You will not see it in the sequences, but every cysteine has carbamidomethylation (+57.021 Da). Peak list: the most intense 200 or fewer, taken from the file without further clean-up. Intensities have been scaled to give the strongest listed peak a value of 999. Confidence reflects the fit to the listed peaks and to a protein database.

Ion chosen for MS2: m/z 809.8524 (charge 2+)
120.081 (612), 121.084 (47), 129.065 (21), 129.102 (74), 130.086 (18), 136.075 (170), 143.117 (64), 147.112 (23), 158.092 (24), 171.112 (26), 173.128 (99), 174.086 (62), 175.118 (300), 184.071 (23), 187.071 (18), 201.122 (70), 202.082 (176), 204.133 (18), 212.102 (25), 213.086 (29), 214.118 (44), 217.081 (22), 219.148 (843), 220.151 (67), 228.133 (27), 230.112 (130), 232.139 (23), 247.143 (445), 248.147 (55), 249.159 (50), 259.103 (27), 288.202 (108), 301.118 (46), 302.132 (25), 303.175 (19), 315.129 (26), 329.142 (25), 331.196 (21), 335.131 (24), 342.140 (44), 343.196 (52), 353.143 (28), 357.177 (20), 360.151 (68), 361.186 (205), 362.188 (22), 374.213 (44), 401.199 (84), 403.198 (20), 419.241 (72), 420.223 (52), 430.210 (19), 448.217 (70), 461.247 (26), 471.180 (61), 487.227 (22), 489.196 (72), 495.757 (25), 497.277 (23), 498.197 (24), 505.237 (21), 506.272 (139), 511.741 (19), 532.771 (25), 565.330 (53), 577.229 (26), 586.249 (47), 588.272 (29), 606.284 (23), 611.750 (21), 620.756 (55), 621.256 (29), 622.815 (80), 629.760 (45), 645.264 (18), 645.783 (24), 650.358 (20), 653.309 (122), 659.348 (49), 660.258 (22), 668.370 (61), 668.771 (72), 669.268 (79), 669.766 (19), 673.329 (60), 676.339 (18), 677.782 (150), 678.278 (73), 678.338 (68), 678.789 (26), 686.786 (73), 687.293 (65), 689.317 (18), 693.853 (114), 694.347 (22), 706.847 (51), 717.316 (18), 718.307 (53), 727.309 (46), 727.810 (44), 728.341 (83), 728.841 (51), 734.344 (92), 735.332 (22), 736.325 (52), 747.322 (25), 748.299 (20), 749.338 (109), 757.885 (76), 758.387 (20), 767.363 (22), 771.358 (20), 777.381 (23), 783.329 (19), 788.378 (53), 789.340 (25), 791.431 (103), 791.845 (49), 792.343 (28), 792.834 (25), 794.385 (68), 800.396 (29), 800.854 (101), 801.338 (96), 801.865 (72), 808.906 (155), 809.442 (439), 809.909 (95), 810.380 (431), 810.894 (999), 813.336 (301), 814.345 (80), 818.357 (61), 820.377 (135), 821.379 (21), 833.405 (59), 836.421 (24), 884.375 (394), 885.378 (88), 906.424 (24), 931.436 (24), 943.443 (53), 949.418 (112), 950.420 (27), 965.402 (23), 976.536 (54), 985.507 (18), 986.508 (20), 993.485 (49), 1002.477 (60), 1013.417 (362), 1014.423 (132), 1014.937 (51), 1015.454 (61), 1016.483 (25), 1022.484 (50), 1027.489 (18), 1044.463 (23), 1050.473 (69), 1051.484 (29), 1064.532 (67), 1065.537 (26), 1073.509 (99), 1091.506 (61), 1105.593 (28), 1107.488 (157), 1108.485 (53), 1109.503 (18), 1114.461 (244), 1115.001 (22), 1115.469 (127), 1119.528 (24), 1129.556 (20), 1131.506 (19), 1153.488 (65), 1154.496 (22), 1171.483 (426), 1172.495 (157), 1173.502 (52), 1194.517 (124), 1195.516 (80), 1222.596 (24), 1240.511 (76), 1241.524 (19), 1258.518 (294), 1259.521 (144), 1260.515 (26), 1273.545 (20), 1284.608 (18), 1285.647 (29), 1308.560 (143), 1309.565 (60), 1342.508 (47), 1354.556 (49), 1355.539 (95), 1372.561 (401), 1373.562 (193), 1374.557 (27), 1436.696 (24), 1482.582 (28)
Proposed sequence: FVNSGTEACM[Oxidation]SMLR
Reliability: confident, 99%
Precursor error: -2.9 ppm
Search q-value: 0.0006
Order not shown by the fragments: none
Explained peaks: {"120.081": "immonium F", "121.084": "immonium F iso1", "158.092": "y1-NH3", "174.086": "int NS-CO", "175.118": "y1", "184.071": "int NS-H2O", "202.082": "int NS", "214.118": "int VN", "219.148": "a2", "220.151": "a2 iso1", "247.143": "b2", "248.147": "b2 iso1", "259.103": "int NSG", "288.202": "y2", "302.132": "int TEA", "360.151": "int NSGT", "361.186": "b3", "362.188": "b3 iso1", "419.241": "y3", "420.223": "a4", "430.210": "b4-H2O", "448.217": "b4", "487.227": "b5-H2O", "505.237": "b5", "506.272": "y4", "586.249": "y10++", "588.272": "b6-H2O", "606.284": "b6", "620.756": "y11-H2O++", "621.256": "y11-H2O++ iso1", "629.760": "y11++", "653.309": "y5", "677.782": "y12-H2O++", "678.278": "y12-H2O++ iso1", "686.786": "y12++", "687.293": "y12++ iso1", "717.316": "b7-H2O", "718.307": "b7-NH3", "727.309": "y13-H2O++", "727.810": "y13-H2O++ iso1", "735.332": "b7", "736.325": "y13++", "749.338": "y6-CH4SO", "789.340": "b8-NH3", "800.854": "precursor-H2O++", "801.338": "precursor-NH3++", "813.336": "y6", "814.345": "y6 iso1", "820.377": "y7-CH4SO", "821.379": "y7-CH4SO iso1", "884.375": "y7", "885.378": "y7 iso1", "949.418": "y8-CH4SO", "950.420": "y8-CH4SO iso1", "1013.417": "y8", "1014.423": "y8 iso1", "1050.473": "y9-CH4SO", "1051.484": "y9-CH4SO iso1", "1107.488": "y10-CH4SO", "1108.485": "y10-CH4SO iso1", "1114.461": "y9", "1115.469": "y9 iso1", "1153.488": "y10-H2O", "1154.496": "y10-H2O iso1", "1171.483": "y10", "1172.495": "y10 iso1", "1173.502": "y10 iso2", "1194.517": "y11-CH4SO", "1195.516": "y11-CH4SO iso1", "1240.511": "y11-H2O", "1241.524": "y11-H2O iso1", "1258.518": "y11", "1259.521": "y11 iso1", "1260.515": "y11 iso2", "1308.560": "y12-CH4SO", "1309.565": "y12-CH4SO iso1", "1354.556": "y12-H2O", "1355.539": "y12-NH3", "1372.561": "y12", "1373.562": "y12 iso1", "1374.557": "y12 iso2"}

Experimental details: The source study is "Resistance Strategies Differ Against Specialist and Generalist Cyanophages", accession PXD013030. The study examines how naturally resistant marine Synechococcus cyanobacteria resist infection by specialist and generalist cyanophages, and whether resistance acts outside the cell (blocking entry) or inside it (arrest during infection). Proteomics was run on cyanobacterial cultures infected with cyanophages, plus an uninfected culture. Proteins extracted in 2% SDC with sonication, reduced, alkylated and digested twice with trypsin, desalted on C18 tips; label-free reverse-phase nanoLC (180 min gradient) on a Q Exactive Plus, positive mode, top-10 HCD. Recorded for this sample: organism: Synechococcus; treatment: cyanophage infection. The digest was prepared with trypsin. Fragmented by HCD.